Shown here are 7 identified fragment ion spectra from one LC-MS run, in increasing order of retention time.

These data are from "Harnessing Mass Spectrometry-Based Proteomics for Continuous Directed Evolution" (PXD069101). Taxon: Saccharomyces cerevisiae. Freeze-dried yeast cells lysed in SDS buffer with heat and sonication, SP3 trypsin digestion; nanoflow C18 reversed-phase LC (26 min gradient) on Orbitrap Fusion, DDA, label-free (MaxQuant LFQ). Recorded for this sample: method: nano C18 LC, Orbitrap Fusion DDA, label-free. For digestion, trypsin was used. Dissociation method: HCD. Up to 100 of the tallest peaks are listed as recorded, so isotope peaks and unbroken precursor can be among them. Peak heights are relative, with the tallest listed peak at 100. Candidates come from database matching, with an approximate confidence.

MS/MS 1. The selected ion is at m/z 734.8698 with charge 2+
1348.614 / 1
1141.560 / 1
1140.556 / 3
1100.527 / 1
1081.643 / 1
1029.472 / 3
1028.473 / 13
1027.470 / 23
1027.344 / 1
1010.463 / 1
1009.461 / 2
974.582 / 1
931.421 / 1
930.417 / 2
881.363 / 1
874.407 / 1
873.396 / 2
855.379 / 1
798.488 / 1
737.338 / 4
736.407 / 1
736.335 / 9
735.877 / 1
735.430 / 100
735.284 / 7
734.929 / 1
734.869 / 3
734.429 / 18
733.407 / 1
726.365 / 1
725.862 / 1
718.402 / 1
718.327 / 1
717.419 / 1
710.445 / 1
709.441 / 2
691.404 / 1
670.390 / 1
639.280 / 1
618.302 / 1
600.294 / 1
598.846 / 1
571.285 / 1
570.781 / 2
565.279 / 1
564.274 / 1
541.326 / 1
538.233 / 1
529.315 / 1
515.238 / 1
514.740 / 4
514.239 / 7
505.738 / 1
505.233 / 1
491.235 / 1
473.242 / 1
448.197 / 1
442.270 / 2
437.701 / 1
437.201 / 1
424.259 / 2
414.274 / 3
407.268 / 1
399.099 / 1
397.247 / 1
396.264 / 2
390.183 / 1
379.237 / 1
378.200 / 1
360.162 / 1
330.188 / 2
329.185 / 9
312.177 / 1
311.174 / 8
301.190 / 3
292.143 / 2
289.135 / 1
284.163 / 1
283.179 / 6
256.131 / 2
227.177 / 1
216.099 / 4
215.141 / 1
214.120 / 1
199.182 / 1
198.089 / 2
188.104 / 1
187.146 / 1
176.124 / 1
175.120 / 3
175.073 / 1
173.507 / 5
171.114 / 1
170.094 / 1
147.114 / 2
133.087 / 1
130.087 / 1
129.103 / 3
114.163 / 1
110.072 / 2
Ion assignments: 110.072 [imm(H)], 129.103 [y1-H2O], 130.087 [y1-NH3], 147.114 [y1], 175.073 [int SS], 187.146 [int TI-CO], 188.104 [a3], 198.089 [b3-H2O], 199.182 [int IL-CO], 215.141 [int TI], 216.099 [b3], 227.177 [int IL], 292.143 [int PGH], 301.190 [a4], 311.174 [b4-H2O], 312.177 [b4-H2O+i], 329.185 [b4], 330.188 [b4+i], 360.162 [y7-NH3²⁺], 378.200 [y4], 414.274 [a5], 424.259 [b5-H2O], 437.201 [y8²⁺], 437.701 [y8²⁺+i], 442.270 [b5], 505.233 [y10-H2O²⁺], 505.738 [y10-H2O²⁺+i], 514.239 [y10²⁺], 514.740 [y10²⁺+i], 515.238 [y10²⁺+2i], 538.233 [y5], 570.781 [y11²⁺], 571.285 [y11²⁺+i], 618.302 [b13²⁺], 639.280 [y6], 718.327 [y7-H2O], 725.862 [precursor-H2O²⁺], 726.365 [precursor-H2O²⁺+i], 734.869 [precursor²⁺], 855.379 [y8-H2O], 873.396 [y8], 874.407 [y8+i], 930.417 [y9], 931.421 [y9+i], 1009.461 [y10-H2O], 1010.463 [y10-H2O+i], 1027.470 [y10], 1028.473 [y10+i], 1029.472 [y10+2i], 1140.556 [y11], 1141.560 [y11+i]
Interpretation: GGTILPGHPTC(+57.02)GSSK
Confidence: very strong, 99%

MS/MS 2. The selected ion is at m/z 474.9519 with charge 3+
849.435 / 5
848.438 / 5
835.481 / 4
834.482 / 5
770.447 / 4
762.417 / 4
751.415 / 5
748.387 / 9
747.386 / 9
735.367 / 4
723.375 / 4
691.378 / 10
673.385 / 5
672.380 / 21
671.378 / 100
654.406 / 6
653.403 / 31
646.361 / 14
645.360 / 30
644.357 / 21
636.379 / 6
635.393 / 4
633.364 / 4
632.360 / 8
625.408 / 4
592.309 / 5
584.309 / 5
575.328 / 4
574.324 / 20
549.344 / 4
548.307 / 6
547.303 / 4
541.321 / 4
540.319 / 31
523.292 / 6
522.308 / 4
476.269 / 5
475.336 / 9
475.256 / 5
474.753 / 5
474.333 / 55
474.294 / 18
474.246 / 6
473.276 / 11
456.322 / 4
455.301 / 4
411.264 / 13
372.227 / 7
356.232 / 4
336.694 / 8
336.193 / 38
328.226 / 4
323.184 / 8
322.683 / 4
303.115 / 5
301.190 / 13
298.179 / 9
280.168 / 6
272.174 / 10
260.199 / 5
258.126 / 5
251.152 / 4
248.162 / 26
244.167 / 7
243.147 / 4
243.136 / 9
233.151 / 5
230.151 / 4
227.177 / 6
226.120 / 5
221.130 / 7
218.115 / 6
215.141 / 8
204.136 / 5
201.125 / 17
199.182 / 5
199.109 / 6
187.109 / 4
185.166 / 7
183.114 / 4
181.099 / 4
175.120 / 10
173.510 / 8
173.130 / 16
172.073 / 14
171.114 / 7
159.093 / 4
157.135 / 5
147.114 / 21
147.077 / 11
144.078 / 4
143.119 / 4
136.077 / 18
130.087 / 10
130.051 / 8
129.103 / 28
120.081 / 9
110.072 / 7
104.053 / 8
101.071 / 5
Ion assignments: 129.103 [y1-H2O], 130.087 [y1-NH3], 147.114 [y1], 221.130 [b4²⁺], 226.120 [b2-NH3], 243.147 [b2], 244.167 [y2], 280.168 [int PTV-H2O], 298.179 [int PTV], 301.190 [y3], 336.193 [y7²⁺], 336.694 [y7²⁺+i], 372.227 [y4], 411.264 [int PTVL], 473.276 [y5], 522.308 [b5-H2O], 523.292 [b5-NH3], 540.319 [b5], 541.321 [b5+i], 574.324 [y6], 575.328 [y6+i], 625.408 [a6], 635.393 [b6-H2O], 636.379 [b6-NH3], 653.403 [b6], 654.406 [b6+i], 671.378 [y7], 672.380 [y7+i], 673.385 [y7+2i], 770.447 [y8]
Interpretation: NKPTVLVPTTAGPK
Confidence: very strong, 99%

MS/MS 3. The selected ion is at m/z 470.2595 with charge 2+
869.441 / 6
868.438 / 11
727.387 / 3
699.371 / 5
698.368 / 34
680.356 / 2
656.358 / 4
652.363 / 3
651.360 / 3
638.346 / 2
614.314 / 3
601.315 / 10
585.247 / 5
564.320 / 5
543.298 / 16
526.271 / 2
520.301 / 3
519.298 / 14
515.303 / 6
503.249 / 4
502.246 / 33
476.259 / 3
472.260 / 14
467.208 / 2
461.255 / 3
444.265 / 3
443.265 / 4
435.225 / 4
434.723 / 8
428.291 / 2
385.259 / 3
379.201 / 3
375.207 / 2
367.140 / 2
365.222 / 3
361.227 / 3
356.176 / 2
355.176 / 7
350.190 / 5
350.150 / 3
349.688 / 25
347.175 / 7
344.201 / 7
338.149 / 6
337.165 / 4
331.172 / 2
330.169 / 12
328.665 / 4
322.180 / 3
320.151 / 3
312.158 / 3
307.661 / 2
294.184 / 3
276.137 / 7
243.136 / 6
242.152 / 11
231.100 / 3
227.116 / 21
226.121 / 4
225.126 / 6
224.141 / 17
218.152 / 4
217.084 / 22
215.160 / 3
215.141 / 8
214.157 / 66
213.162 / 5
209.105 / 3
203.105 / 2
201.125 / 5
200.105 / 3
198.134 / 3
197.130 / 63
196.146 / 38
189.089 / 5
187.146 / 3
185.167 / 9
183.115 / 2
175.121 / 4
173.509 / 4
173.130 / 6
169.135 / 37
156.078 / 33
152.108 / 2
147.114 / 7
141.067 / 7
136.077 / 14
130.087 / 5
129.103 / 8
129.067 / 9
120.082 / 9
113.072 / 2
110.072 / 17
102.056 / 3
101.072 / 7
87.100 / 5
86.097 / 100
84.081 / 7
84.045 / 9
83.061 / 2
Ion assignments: 84.045 [imm(Q-NH3)], 86.097 [imm(L/I)], 87.100 [imm(L/I)+i], 101.072 [a1], 110.072 [imm(H)], 120.082 [imm(F)], 156.078 [y1], 169.135 [int PV-CO], 197.130 [int PV], 198.134 [int PV+i], 200.105 [int QA], 209.105 [y2-H2O], 214.157 [a2], 215.160 [a2+i], 224.141 [b2-H2O], 225.126 [b2-NH3], 227.116 [y2], 242.152 [b2], 276.137 [int FQ], 322.180 [b3-NH3], 337.165 [y3-H2O], 338.149 [y3-NH3], 344.201 [int PVF], 347.175 [int FQA], 349.688 [y6²⁺], 350.190 [y6²⁺+i], 355.176 [y3], 356.176 [y3+i], 375.207 [int VFQ], 461.255 [precursor-H2O²⁺], 472.260 [int PVFQ], 502.246 [y4], 503.249 [y4+i], 543.298 [int PVFQA], 601.315 [y5], 698.368 [y6], 699.371 [y6+i]
Interpretation: QLPVFQAH
Confidence: very strong, 99%

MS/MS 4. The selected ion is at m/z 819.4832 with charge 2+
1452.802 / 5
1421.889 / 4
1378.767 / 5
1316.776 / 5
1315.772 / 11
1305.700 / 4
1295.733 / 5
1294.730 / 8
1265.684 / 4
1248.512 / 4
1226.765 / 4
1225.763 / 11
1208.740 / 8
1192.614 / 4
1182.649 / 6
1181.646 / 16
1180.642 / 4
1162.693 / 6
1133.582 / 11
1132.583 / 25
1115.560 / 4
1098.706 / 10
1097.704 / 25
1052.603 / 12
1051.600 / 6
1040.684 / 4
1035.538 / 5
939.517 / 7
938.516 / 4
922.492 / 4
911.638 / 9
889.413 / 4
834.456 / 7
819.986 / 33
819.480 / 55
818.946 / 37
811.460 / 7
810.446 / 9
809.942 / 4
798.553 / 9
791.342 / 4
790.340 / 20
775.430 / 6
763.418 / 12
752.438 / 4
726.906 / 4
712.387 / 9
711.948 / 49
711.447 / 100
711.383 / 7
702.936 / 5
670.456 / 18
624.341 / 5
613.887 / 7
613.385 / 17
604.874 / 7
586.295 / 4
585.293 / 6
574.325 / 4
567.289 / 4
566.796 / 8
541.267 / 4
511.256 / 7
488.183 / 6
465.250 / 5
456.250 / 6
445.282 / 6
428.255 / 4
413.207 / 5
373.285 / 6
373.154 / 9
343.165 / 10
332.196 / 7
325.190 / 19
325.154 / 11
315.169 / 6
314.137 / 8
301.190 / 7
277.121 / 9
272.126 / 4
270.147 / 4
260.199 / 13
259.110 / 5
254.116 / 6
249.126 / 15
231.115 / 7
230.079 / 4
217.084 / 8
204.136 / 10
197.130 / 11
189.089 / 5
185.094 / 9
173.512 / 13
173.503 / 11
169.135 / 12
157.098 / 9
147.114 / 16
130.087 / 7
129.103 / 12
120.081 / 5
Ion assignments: 129.103 [y1-H2O], 130.087 [y1-NH3], 147.114 [y1], 189.089 [a2], 217.084 [b2], 260.199 [y2], 314.137 [b3], 325.190 [int PVQ], 373.285 [y3], 413.207 [b4], 428.255 [int GELK], 511.256 [int PVQGE], 541.267 [b5], 604.874 [y11-NH3²⁺], 613.385 [y11²⁺], 613.887 [y11²⁺+i], 624.341 [b12-H2O²⁺], 670.456 [y6], 702.936 [y13-NH3²⁺], 711.447 [y13²⁺], 711.948 [y13²⁺+i], 798.553 [y7], 819.480 [precursor²⁺], 819.986 [precursor²⁺+i], 911.638 [y8], 1040.684 [y9], 1097.704 [y10], 1098.706 [y10+i], 1208.740 [y11-NH3], 1225.763 [y11], 1226.765 [y11+i], 1265.684 [b12], 1378.767 [b13], 1421.889 [y13]
Interpretation: SEPVQGELKPTVILK
Confidence: very strong, 99%

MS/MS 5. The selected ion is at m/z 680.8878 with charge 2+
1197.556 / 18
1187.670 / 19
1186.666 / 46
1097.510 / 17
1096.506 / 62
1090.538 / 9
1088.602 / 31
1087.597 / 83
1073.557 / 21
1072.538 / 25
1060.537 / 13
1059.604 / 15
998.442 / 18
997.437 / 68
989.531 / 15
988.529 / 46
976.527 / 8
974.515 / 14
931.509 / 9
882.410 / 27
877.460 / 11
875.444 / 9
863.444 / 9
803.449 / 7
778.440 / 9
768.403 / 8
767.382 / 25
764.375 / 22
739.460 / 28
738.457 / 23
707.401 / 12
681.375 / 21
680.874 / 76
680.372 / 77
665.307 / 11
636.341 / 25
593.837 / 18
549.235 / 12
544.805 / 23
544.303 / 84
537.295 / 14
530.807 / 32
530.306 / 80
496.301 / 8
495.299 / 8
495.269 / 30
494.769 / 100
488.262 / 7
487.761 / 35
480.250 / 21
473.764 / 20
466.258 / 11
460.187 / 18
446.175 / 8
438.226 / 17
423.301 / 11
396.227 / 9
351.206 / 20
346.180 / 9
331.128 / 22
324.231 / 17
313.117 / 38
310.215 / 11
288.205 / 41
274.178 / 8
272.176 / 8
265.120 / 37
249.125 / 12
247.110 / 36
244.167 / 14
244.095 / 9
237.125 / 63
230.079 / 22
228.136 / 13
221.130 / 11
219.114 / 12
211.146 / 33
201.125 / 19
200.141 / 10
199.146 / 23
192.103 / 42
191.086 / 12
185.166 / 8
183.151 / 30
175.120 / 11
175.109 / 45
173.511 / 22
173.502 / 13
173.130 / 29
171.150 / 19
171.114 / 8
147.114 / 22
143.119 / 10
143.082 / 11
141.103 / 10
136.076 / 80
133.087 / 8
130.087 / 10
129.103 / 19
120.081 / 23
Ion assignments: 175.109 [y2], 183.151 [a2], 211.146 [b2], 228.136 [int AGV], 274.178 [y3], 310.215 [int PLV], 324.231 [b3], 423.301 [b4], 466.258 [b10²⁺], 494.769 [b11²⁺], 495.269 [b11²⁺+i], 544.303 [b12²⁺], 544.805 [b12²⁺+i], 593.837 [b13²⁺], 803.449 [b8], 863.444 [y10-H2O], 931.509 [b10], 988.529 [b11], 989.531 [b11+i], 1059.604 [a12], 1087.597 [b12], 1088.602 [b12+i], 1186.666 [b13], 1187.670 [b13+i]
Interpretation: LPLVGGHEGAGVVVG
Confidence: very strong, 99%

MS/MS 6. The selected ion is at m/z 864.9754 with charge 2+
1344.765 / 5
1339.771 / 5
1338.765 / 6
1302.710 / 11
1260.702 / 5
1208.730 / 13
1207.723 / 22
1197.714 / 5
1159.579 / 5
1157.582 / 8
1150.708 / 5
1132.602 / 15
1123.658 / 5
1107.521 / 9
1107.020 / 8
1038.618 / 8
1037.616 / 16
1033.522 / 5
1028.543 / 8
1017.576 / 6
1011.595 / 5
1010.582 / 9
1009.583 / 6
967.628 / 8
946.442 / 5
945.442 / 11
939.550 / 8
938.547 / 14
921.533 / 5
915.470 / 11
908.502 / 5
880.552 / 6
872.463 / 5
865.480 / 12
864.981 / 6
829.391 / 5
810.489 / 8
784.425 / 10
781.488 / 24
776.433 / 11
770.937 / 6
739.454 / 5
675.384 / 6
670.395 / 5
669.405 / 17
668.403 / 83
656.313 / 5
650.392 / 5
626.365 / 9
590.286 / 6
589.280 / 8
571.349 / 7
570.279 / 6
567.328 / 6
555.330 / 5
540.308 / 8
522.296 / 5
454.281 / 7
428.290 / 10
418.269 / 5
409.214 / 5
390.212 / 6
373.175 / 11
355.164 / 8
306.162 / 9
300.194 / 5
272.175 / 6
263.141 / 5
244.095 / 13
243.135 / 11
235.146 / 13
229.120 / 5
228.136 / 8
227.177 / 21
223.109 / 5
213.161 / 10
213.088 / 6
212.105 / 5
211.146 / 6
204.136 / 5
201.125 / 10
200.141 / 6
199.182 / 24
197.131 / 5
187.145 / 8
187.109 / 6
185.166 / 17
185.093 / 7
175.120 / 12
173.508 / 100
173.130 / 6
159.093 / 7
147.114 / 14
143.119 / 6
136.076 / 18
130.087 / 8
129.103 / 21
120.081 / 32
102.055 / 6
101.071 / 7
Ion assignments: 101.071 [imm(Q)], 129.103 [y1-H2O], 130.087 [y1-NH3], 147.114 [y1], 187.109 [y2-NH3], 204.136 [y2], 300.194 [y3-NH3], 373.175 [b4-H2O], 454.281 [y4], 626.365 [y6], 739.454 [y7], 770.937 [y15²⁺], 810.489 [y8], 864.981 [precursor²⁺], 938.547 [y9], 939.550 [y9+i], 1037.616 [y10], 1038.618 [y10+i], 1150.708 [y11], 1207.723 [y12], 1208.730 [y12+i], 1338.765 [y13], 1339.771 [y13+i]
Interpretation: STTTMGLVQALTAHLGK
Confidence: very strong, 99%

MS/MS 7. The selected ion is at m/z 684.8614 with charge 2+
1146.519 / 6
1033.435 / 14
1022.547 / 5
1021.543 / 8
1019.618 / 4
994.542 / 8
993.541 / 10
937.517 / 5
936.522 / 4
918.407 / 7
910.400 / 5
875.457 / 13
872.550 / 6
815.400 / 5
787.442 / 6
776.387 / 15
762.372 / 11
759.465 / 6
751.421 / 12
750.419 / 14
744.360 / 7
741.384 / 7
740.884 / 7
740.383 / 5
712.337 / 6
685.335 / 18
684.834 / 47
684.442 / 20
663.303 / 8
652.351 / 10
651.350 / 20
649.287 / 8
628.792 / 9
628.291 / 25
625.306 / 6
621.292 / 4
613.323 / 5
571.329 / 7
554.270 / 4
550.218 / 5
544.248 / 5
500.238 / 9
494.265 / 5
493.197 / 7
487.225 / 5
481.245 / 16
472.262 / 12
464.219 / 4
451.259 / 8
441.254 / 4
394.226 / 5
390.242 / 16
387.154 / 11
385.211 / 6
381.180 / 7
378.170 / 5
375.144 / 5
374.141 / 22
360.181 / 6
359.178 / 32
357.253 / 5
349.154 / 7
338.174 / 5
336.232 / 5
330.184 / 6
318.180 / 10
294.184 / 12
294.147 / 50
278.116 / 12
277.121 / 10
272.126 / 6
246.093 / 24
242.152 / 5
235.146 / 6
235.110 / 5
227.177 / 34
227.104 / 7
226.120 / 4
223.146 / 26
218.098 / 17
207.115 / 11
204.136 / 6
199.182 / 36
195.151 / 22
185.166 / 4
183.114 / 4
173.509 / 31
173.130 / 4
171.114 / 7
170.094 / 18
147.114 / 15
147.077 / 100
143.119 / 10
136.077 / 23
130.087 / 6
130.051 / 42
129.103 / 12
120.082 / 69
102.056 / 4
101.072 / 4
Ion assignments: 101.072 [imm(Q)], 120.082 [imm(F)], 130.051 [y1-NH3], 136.077 [imm(Y)], 147.077 [y1], 199.182 [a2], 227.177 [b2], 272.126 [int DGV], 277.121 [y2-NH3], 294.147 [y2], 378.170 [int YVD], 381.180 [y3], 385.211 [int DGVL], 387.154 [int VDDG], 390.242 [b3], 493.197 [int YVDD], 494.265 [y4], 776.387 [b7], 875.457 [b8]
Interpretation: IIYVDDGVLSFQ
Confidence: very strong, 99%